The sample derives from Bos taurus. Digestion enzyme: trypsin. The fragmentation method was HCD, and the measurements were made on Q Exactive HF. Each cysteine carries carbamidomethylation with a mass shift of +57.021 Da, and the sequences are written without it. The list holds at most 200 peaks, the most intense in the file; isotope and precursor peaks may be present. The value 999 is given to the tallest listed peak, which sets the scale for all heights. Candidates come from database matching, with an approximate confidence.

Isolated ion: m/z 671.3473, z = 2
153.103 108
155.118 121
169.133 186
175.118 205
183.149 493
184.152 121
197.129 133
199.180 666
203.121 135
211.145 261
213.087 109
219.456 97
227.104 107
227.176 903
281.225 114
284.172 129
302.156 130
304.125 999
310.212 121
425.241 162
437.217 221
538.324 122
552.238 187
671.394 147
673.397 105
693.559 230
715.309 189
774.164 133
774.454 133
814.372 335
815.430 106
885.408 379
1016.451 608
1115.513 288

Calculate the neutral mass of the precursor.
1340.680 Da, which is the difference m/z − 1.00728 multiplied by 2.

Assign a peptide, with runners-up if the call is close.
ILVMAVYDFDR
Chance of being right: 99%
Close rivals: none

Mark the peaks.
175.118  y1
437.217  y3
552.238  y4
715.309  y5
814.372  y6
885.408  y7
1016.451  y8
1115.513  y9
227.176  b2
199.180  a2
302.156  VMA internal

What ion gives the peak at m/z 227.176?
m/z 227.176, ion b2, the first 2 residues (IL), charge 1+.